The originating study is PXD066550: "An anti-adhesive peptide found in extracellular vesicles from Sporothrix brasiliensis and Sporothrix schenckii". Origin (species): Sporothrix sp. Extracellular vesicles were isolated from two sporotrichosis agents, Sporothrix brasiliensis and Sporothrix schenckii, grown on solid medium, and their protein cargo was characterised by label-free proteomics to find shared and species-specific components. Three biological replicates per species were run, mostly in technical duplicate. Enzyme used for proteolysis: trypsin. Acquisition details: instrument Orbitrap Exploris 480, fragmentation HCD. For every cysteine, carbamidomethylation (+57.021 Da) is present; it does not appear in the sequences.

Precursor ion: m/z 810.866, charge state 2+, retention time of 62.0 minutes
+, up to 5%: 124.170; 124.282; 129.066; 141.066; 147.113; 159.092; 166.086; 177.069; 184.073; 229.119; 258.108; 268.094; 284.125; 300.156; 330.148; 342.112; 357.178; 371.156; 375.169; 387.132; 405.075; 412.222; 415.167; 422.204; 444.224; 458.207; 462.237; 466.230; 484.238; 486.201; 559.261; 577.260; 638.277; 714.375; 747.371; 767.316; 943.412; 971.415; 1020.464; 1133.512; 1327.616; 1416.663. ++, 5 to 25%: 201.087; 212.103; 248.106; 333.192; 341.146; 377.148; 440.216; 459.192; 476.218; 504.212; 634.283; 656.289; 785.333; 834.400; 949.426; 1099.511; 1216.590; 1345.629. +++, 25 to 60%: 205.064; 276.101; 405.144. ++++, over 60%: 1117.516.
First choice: M(ox)GAEVPADSLGDEWK
Match confidence: confident
PTMs: oxidation on M1
Theoretical neutral mass: 1619.7137 Da
Backbone bonds with an ion: 13 of 14
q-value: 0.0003
Observed mass: 1619.717 Da
Order not shown by the fragments: M1-G2
Peak assignments:
y1 147.113
y2 333.192
y3 462.237
y4 577.260
y5 634.283
y6 747.371
y7 834.400
y8 949.426
y9 1020.464
y10 1117.516
y10^2 559.261
y11 1216.590
y12 1345.629
y13 1416.663
b2 205.064
b3 276.101
b4 405.144
b5 504.212
y3-H2O 444.224
y10-H2O 1099.511
y12-H2O 1327.616
b2-CH4SO 141.066
b3-CH4SO 212.103
b4-CH4SO 341.146
b4-H2O 387.132
b5-CH4SO 440.216
b5-H2O 486.201
a2 177.069
a3 248.106
a4 377.148
a5 476.218
internal-GA 129.066
internal-AE 201.087
internal-EV 229.119
internal-GAE 258.108
internal-PAD 284.125
internal-AEV 300.156
internal-GAEV 357.178
internal-PADS 371.156
internal-PADSL 484.238
W immonium 159.092